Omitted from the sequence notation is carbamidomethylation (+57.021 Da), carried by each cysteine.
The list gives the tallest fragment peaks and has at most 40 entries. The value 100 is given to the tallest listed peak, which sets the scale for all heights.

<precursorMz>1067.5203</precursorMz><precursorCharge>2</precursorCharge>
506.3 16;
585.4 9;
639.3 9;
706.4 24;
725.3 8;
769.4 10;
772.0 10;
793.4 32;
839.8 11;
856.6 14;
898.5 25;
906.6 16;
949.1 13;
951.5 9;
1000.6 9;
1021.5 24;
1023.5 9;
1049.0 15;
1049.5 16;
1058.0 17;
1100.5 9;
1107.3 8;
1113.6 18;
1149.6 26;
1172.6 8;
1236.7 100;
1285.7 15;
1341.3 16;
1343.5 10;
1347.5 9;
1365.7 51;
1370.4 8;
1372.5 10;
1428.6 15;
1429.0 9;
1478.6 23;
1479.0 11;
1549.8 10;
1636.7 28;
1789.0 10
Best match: AGQLQSALESQDLSSLCAQK, 99%
Error: -5.2 ppm
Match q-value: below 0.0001
Protein match: Sec16 Sec23-binding domain-containing protein (AB1Y20_015394, A0AB34K0E0)
Organism: Prymnesium parvum
Neutral mass: 2133.026 Da
Peak labels:
y_4: 506.3
b_6: 585.4
b_7-NH3: 639.3
y_6: 706.4
b_8: 769.4
y_7: 793.4
b_9: 898.5
y_8: 906.6
y_9: 1021.5
b_11: 1113.6
y_10: 1149.6
y_11: 1236.7
y_12: 1365.7
b_14: 1428.6
y_13: 1478.6
y_14: 1549.8
y_15: 1636.7
b_17: 1789.0

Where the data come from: The biological source of the sample is Prymnesium parvum. Digestion: trypsin. The instrument was Orbitrap Fusion, and the fragmentation method was CID. Fragment m/z values are accurate only to about 0.5.